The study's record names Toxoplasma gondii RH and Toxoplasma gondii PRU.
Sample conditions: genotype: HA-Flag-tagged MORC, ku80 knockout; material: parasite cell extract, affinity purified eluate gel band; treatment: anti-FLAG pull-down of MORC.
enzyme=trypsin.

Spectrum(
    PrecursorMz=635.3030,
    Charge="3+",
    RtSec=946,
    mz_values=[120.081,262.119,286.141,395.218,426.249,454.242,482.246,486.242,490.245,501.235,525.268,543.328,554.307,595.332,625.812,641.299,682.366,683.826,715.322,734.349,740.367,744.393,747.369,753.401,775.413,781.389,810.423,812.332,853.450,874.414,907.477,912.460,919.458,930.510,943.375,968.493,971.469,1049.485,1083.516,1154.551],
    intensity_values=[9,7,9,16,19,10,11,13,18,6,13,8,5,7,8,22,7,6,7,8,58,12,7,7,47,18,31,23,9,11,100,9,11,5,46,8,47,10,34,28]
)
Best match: VADVSGADAFPGAQQPAM(ox)R, 90%
Chemical formula: C80H126N24O28S
From protein: Thioredoxin domain-containing protein (BN1205_017170, B9Q5T1)
Organism: Toxoplasma gondii
Observed mass: 1902.887 Da
Interpreted peaks:
ion	m/z
y_9-CH4SO	907.477
y_9	971.469
y_8-CH4SO	810.423
y_4-CH4SO	426.249
y_4	490.245
y_9 2+	486.242
y_8	874.414
y_9-CH4SO 2+	454.242
b_3	286.141
Imm-F	120.081
y_6-CH4SO	682.366
b_8	715.322
y_7-CH4SO	753.401
y_5-CH4SO	554.307